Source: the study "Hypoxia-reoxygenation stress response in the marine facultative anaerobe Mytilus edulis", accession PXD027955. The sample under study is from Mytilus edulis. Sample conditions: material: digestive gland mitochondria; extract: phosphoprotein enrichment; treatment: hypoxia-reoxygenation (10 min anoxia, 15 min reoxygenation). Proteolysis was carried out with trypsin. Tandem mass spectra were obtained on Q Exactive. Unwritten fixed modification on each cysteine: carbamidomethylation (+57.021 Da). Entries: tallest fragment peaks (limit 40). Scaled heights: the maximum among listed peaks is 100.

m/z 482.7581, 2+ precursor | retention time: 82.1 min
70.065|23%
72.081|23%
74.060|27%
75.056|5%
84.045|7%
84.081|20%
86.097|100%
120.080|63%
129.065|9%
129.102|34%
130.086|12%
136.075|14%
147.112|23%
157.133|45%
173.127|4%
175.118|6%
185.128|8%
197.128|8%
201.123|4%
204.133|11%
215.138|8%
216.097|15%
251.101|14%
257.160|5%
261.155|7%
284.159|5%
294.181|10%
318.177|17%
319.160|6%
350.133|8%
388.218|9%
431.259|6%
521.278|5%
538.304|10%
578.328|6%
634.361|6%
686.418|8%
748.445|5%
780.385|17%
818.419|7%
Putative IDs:
* ALSDFLGNK 70%
* ALSDFIGNK 30%
The sequence fits with Ile and with Leu.
Labelled peaks, taking the likeliest candidate: 84.081 -> Imm-K-NH3; 86.097 -> Imm-L/I; 120.080 -> Imm-F; 129.102 -> y1-H2O; 130.086 -> y1-NH3; 147.112 -> y1; 157.133 -> a2; 173.127 -> int LS-CO; 185.128 -> b2; 201.123 -> int LS; 261.155 -> y2; 318.177 -> y3; 350.133 -> int SDF; 431.259 -> y4; 578.328 -> y5; 780.385 -> y7